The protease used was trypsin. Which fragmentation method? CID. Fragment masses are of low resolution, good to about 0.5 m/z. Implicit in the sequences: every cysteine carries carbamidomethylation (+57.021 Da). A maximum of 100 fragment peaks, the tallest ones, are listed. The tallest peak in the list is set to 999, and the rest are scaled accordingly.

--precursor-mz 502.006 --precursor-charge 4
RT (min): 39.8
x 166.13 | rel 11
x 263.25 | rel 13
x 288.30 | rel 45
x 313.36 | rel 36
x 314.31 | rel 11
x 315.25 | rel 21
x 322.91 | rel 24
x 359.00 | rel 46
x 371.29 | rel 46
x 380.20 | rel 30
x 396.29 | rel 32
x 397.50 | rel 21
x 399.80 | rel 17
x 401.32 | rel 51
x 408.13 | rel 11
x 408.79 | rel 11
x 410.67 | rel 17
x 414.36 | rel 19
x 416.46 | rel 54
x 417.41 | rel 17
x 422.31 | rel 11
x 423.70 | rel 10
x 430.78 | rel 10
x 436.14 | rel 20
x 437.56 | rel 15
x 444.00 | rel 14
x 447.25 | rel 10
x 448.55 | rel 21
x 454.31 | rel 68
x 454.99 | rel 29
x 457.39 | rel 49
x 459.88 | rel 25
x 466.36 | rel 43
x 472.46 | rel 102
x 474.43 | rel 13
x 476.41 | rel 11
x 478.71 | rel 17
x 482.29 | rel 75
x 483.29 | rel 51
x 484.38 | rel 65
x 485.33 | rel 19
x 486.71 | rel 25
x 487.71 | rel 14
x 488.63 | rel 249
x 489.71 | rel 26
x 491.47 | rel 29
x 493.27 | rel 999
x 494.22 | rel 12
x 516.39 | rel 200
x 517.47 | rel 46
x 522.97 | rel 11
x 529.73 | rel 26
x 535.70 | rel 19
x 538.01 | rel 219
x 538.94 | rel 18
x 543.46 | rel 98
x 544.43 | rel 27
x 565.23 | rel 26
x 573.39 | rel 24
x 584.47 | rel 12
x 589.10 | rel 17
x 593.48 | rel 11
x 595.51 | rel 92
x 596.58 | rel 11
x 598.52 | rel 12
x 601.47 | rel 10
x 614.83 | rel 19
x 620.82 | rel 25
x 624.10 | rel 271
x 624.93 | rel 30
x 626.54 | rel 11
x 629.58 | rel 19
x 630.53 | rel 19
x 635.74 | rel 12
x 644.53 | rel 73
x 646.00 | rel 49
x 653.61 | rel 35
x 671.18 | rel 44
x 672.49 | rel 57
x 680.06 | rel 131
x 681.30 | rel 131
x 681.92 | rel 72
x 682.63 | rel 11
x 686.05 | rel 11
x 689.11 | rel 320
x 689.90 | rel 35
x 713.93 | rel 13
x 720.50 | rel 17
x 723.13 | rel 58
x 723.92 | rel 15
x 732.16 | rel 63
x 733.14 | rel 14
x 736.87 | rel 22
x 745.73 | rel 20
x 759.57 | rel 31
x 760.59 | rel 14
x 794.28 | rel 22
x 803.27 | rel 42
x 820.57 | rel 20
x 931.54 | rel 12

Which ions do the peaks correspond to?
[(689.11, "b13²⁺"), (624.10, "y11²⁺"), (488.63, "y13³⁺"), (538.01, "y9²⁺"), (516.39, "y4"), (680.06, "b13-H2O²⁺"), (472.46, "y8²⁺"), (543.46, "b5"), (595.51, "y10²⁺"), (732.16, "y13²⁺"), (401.32, "y3"), (517.47, "y4 iso1"), (288.30, "y2"), (466.36, "b9²⁺"), (313.36, "b3"), (653.61, "b12²⁺"), (759.57, "b7"), (544.43, "b5 iso1"), (760.59, "b7 iso1")]

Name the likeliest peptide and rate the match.
#1 KALTETDGDMDKAIDLLR: 90%

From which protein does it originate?
Elongation factor Ts (tsf, P80700), residues 24 to 41.